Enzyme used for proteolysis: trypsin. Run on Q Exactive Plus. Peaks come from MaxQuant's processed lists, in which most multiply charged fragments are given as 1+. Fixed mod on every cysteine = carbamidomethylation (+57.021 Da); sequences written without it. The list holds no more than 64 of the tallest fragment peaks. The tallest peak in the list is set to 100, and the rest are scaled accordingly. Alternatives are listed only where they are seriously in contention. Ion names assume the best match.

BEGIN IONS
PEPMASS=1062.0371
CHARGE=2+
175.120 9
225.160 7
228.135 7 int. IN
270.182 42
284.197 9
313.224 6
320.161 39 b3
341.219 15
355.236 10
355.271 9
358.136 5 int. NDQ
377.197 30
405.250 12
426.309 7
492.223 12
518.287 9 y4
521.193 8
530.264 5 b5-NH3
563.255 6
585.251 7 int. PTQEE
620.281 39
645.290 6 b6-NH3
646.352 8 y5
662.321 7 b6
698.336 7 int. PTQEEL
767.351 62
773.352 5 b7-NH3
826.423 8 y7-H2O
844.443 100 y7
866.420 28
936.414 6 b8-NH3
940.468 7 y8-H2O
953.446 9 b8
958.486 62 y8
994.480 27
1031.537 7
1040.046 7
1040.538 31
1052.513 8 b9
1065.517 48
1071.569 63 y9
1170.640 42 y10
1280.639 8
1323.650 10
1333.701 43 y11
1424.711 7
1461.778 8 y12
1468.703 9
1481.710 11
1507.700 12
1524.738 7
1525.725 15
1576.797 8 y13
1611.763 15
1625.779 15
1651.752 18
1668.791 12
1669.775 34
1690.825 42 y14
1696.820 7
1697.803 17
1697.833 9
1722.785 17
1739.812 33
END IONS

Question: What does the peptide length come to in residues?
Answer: Its length is 18 residues.

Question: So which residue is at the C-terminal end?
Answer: Lysine (K).

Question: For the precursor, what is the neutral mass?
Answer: 2122.060 Da, the result of (m/z minus 1.00728) times 2.

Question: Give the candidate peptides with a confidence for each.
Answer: VGYINDQYVLNPTQEELK (0.99)

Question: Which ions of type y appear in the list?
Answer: y4, y5, y7, y8, y9, y10, y11, y12, y13 and y14.

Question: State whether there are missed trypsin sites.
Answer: Missed sites: 0.

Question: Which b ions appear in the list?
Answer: b3, b6, b8 and b9.